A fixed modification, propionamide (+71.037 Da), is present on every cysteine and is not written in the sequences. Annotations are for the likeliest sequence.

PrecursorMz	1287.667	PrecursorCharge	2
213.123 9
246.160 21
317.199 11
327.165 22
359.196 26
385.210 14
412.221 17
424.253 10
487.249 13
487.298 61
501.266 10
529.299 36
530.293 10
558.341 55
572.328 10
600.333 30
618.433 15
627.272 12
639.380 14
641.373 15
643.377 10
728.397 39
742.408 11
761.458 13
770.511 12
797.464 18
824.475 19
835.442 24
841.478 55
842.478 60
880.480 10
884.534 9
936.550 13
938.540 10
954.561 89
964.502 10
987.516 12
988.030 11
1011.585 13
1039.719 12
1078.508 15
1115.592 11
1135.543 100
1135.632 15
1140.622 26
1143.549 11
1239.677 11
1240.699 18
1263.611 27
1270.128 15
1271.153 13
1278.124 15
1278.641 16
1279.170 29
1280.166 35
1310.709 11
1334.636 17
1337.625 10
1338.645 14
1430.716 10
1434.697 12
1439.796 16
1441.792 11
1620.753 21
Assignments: 246.160 -> y2 +AR, 317.199 -> y3 +A, 487.298 -> y5 +GI, 558.341 -> y6 +A, 835.442 -> y8 +NY, 964.502 -> y9 +E, 1078.508 -> y10 +N, 1135.543 -> y11 +G, 1263.611 -> y12 +Q, 1334.636 -> y13 +A, 987.516 -> y19 2+, 529.299 -> b6, 600.333 -> b7 +A, 728.397 -> b8 +Q, 841.478 -> b9 +L, 954.561 -> b10 +L, 1011.585 -> b11 +G, 1140.622 -> b12 +E, 1239.677 -> b13 +V, 1310.709 -> b14 +A, 327.165 -> b4-H2O, 936.550 -> b10-H2O, 1278.641 -> parent-NH3 2+, 359.196 -> internal SSAI, 842.478 -> b9 isotope
ID: AVSSAIAQLLGEVAQGNENYAGIAAR selected as M+1 (30%); or AVSSAIAQLLGEVAQ[Deamidated]GNENYAGIAAR (15%)
The 1 Da shift has two readings: isotope or deamidation.

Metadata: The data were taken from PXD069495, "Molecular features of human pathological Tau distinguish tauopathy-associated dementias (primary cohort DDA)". Taxonomy: Homo sapiens. Experimental condition: material: cerebral cortex; clinical group: Alzheimer disease; extract: sarkosyl-insoluble fraction. The protease used was trypsin. The instrument was timsTOF Pro.